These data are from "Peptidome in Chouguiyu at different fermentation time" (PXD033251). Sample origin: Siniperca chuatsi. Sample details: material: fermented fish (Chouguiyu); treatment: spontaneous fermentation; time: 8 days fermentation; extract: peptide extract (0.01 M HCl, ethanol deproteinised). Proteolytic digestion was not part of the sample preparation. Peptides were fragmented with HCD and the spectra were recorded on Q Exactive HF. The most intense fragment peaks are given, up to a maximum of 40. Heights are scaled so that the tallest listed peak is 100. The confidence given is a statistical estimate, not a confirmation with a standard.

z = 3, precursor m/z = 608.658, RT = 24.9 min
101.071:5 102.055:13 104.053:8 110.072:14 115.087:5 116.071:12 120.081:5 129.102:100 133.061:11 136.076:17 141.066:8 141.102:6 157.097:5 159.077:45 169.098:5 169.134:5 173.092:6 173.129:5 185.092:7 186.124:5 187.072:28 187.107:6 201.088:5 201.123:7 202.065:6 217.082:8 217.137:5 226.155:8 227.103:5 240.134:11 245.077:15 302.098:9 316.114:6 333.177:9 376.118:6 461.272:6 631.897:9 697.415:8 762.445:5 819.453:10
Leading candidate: DADEMYLKGKLVKKEG
Match confidence: high, 90%
Close rivals: none found
PTMs: none; Chemical formula: C80H134N20O26S; Theoretical neutral mass: 1822.9499 Da; Intensity explained: 38%; Bond coverage: 6 of 15; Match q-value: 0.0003; Observed mass: 1822.952 Da; Stretches of unproven order: D1-A2, Y6-V12, K14-G16
Ion assignments:
102.055  E immonium
104.053  M immonium
136.076  Y immonium
159.077  a2
187.072  b2
302.098  b3
316.114  internal ADE
333.177  y3
376.118  internal DEM
461.272  y4
631.897  y11++
697.415  y12++
819.453  y14++